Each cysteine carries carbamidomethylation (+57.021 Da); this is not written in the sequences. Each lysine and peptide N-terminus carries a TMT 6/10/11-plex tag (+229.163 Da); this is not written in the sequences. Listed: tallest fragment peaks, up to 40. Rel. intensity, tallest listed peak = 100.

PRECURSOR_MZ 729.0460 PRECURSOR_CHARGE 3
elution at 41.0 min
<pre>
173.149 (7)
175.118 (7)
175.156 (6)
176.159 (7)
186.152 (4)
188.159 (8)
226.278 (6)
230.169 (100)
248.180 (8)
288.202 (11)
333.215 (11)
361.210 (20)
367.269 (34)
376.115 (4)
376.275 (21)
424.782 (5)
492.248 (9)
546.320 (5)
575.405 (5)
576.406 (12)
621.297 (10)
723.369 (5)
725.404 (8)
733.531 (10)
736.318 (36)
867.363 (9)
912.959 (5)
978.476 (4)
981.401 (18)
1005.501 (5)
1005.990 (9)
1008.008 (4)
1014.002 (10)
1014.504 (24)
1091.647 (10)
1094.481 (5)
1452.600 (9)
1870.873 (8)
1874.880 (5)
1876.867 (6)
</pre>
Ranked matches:
1. MMEDMNLNEDKK: very high
Formula: C83[13C]12H160N19[15N]3O29S3; Calculated mass: 2184.1197 Da; Cleavages seen: 10 of 11; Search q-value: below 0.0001; From protein: Protein diaphanous homolog 3 (DIAPH3, Q9NSV4); Species: Homo sapiens
Peaks accounted for: 230.169 (cleaved tag), 333.215 (a1), 361.210 (b1), 367.269 (y2++), 376.115 (int MED), 376.275 (y1), 424.782 (y3++), 492.248 (b2), 546.320 (y5++), 621.297 (b3), 723.369 (p-NH3+++), 725.404 (y8++), 733.531 (y2), 736.318 (b4), 867.363 (b5), 912.959 (y11++), 981.401 (b6), 1091.647 (y5), 1094.481 (b7), 1452.600 (b10)

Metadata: This one is from Homo sapiens. Sample conditions: strain: SaOS-2; material: osteosarcoma cells; tmt mix: MST4 overexpression and empty vector control, three replicates each. Proteins were digested with trypsin. Instrument = Orbitrap Fusion; fragmentation = HCD.